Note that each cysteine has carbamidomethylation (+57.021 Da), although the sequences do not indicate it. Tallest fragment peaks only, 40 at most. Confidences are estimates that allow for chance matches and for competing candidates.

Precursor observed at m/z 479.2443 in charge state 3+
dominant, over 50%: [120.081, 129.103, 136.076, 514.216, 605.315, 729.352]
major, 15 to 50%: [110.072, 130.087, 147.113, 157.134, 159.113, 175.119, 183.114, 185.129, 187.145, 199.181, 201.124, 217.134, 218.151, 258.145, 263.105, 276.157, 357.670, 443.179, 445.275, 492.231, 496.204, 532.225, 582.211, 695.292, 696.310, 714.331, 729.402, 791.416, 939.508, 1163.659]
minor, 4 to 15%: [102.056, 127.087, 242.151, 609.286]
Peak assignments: y(1) +K (147.113) | y(2) +E (276.157) | y(4) +TD (492.231) | y(5) +L (605.315) | y(7) +SV (791.416) | b(5) (532.225) | y(1)-18 (129.103) | y(1)-17 (130.087) | y(2)-18 (258.145) | b(4)-18 (443.179) | b(5)-18 (514.216) | b(7)-18 (714.331) | b(7)-18^2 (357.670) | E immonium (102.056) | H immonium (110.072)
Possible peptides: {"HHAS(fo)AISVLTDEK": 0.65, "(fo)-HHASAISVLTDEK": 0.20}
Observed mass: 1434.711 Da

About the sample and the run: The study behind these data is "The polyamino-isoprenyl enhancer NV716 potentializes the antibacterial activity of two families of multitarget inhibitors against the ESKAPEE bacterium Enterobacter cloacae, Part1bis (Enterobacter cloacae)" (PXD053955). The origin of the sample is Enterobacter cloacae. Sample conditions: strain: ATCC 23355; material: cell lysate; extract: streptavidin enrichment of click-labelled proteins. Protein digestion was performed with trypsin. Data were collected on Q Exactive Plus. Where isotope peaks gave a fragment's charge, it was converted to its singly charged m/z.